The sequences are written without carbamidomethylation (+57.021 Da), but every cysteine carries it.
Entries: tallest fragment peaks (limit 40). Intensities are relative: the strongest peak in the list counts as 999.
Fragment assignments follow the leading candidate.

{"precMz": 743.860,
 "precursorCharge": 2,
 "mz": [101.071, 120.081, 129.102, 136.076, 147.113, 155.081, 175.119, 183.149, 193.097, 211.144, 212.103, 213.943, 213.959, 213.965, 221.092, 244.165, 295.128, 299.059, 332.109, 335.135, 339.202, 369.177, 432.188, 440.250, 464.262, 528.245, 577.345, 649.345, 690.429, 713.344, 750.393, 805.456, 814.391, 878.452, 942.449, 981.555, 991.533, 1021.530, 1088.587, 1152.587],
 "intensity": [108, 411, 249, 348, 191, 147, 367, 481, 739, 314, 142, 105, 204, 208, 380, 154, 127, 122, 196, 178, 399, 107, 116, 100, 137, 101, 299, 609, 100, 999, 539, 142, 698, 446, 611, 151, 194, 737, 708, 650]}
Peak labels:
ion	m/z
y5	713.344
a2	193.097
y9-CH4SO	1088.587
y6	814.391
y9	1152.587
y7	942.449
y5-CH4SO	649.345
y6-CH4SO	750.393
internal PL-CO	183.149
y7-CH4SO	878.452
imm. F	120.081
internal PLQ	339.202
b2	221.092
y1	175.119
imm. Y	136.076
internal PL	211.144
y8-CH4SO	991.533
b3	335.135
internal NP	212.103
b4	432.188
imm. Q	101.071
b5-NH3	528.245
internal PLQT	440.250
Candidate peptides:
#1 GYNPLQTPFFM(+15.99)R (99%)
Chemical formula: C69H99N17O18S | Backbone bonds with an ion: 7 of 11 | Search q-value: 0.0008 | Neutral mass: 1485.705 Da | Residues the ladder does not order: G1-Y2, P8-M11

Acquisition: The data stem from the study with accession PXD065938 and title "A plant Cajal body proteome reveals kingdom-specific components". The specimen is from Nicotiana benthamiana. Recorded for this sample: material: leaf; extract: streptavidin-enriched biotinylated proteins; treatment: biotin labelling; method: Q Exactive HF, top7; pooled peak list. Enzymatic digestion was performed using trypsin. Peaks come from MaxQuant's processed lists, in which most multiply charged fragments are given as 1+.